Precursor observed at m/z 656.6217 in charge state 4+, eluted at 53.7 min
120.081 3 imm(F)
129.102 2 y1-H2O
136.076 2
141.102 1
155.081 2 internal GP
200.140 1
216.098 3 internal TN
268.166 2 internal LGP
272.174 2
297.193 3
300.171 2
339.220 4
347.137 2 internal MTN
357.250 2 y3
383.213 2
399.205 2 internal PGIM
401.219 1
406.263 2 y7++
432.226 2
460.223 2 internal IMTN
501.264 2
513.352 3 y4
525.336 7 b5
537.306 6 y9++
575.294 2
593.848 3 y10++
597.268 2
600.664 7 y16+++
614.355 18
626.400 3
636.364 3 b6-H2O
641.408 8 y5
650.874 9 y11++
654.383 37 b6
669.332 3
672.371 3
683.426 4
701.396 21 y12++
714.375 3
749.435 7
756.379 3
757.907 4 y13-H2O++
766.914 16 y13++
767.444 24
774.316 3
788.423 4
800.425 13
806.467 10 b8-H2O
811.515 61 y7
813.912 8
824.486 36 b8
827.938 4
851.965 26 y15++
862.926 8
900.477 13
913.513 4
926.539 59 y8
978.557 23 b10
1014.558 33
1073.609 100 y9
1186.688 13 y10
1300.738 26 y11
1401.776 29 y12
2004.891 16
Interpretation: KPLSVELGPGIMTNIFDGIQRPLK
Confidence: 99%
PTMs: none | Chemical formula: C119H199N31O33S | Cleavages seen: 15 of 23 | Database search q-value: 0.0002 | Source protein: H(+)-transporting two-sector ATPase (PPAR00522_LOCUS7494, A0A6U0VAK8) | Residues the ladder does not order: K1-V5, L7-G8, G18-I19, P22-K24
Probable second peptide in the scan: LWTLWPQLEK, 2+, precursor 657.37. Ions: b2 300.171, b3 401.219, y6 800.425, y7 913.513, y8 1014.558

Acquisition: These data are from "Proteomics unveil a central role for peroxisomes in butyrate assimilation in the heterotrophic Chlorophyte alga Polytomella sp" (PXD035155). Sampled organism(s): Polytomella sp. SAG 198.80. Digested with trypsin. Acquired on Q Exactive HF.